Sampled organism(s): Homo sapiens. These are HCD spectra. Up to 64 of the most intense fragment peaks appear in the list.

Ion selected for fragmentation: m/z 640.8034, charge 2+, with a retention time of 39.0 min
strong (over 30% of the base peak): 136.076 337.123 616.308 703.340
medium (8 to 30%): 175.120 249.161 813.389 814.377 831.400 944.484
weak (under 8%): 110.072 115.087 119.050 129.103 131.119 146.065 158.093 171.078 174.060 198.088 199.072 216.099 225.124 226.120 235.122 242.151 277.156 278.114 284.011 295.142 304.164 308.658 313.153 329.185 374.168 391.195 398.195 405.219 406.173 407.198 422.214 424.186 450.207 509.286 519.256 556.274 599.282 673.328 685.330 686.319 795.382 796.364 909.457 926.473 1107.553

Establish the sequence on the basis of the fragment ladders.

The neutral mass is 1279.592 Da for the 2+ precursor at m/z 640.8034.

We read the y series from the C-terminus, starting from water plus a proton (19.018):
y1 175.120: +156.102 = R
y2 304.164: +129.044 = E
y3 391.195: +87.031 = S
y4 519.256: +128.061 = Q
y5 616.308: +97.052 = P
y6 703.340: +87.032 = S
y7 831.400: +128.060 = Q
y8 944.484: +113.084 = L/I
y9 1107.553: +163.069 = Y
From the final y ion to the whole peptide (MH+): 173.05 = M with the terminal +42.01

The b ions, taken from the N-terminus, build up from a proton (1.007):
b1 174.060: +173.053 = M with the terminal +42.01
b2 337.123: +163.063 = Y
b3 450.207: +113.084 = L/I

The matching sequence is (+42.01)-MYLQSPQSER, which has a calculated mass of 1279.587 Da. These steps cannot tell L from I.

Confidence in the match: 0.99
Annotation:
136.076 → Imm-Y
703.340 → y6
337.123 → b2
616.308 → y5
831.400 → y7
814.377 → y7-NH3
249.161 → YL-CO internal
175.120 → y1
813.389 → y7-H2O
944.484 → y8
277.156 → YL internal
391.195 → y3
685.330 → y6-H2O
226.120 → PQ internal
450.207 → b3
242.151 → LQ internal
599.282 → y5-NH3
686.319 → y6-NH3
216.099 → QS internal
198.088 → QS-H2O internal
519.256 → y4
313.153 → QSP internal
405.219 → YLQ internal
422.214 → a3
329.185 → LQS internal
304.164 → y2
174.060 → b1
308.658 → y5++
295.142 → QSP-H2O internal
146.065 → a1
407.198 → y7-H2O++
926.473 → y8-H2O
1107.553 → y9
158.093 → y1-NH3
374.168 → y3-NH3